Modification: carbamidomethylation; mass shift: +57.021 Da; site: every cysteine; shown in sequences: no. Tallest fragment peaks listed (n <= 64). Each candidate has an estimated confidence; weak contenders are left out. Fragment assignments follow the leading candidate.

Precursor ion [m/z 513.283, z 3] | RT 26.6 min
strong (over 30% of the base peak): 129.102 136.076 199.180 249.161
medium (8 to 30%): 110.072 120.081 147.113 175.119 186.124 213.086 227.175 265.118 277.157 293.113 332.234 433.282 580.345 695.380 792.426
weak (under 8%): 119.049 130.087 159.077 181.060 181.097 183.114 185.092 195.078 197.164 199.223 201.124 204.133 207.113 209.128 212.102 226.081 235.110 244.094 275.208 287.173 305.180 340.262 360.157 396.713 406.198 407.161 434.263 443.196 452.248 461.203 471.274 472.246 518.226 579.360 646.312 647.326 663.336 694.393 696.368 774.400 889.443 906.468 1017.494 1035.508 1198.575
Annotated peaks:
| m/z | ion |
|---|---|
| 136.076 | immonium Y |
| 199.180 | a2 |
| 249.161 | internal-LY-CO |
| 129.102 | y1-H2O |
| 227.175 | b2 |
| 792.426 | y7 |
| 580.345 | y5 |
| 120.081 | immonium F |
| 277.157 | internal-LY |
| 265.118 | internal-YE-CO |
| 433.282 | y4 |
| 293.113 | internal-YE |
| 186.124 | internal-GK |
| 213.086 | internal-PN[Deamidated] |
| 695.380 | y6 |
| 147.113 | y1 |
| 332.234 | y3 |
| 212.102 | internal-NP |
| 130.087 | y1-NH3 |
| 906.468 | y8 |
| 1035.508 | y9 |
| 360.157 | internal-PN[Deamidated]F |
| 396.713 | y7^2 |
| 287.173 | internal-TGK |
| 226.081 | internal-EN-H2O |
| 889.443 | y8-NH3 |
| 406.198 | internal-LYE |
| 159.077 | internal-TG |
| 1017.494 | y9-H2O |
| 244.094 | internal-EN |
| 275.208 | y2 |
| 461.203 | internal-PN[Deamidated]FT |
| 340.262 | b3 |
| 185.092 | internal-PN[Deamidated]-CO |
| 696.368 | b12^2 |
| 518.226 | internal-PN[Deamidated]FTG |
| 1198.575 | y10 |
| 647.326 | y11-H2O^2 |
Sequence: IILYENPN[Deamidated]FTGKK
ID confidence: highly likely, 90%
Formula: C72H112N16O21 | Theoretical neutral mass: 1536.8188 Da | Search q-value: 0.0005 | Source protein: Beta-crystallin B2 (Crybb2, P62696) | Position in protein: 109-121

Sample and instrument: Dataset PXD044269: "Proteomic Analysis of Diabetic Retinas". The sample was obtained from Mus musculus. Retina lysates in T-PER, SDS-PAGE with lanes cut into 3 fractions, in-gel trypsin digestion; nano-LC on a C18 column coupled to a Q Exactive HF-X, top-18 data-dependent MS2. Recorded for this sample: strain: C57BL/6J; material: retina; extract: global proteome (no glycan enrichment). Digestion of the proteins employed trypsin. Spectra were acquired by HCD fragmentation.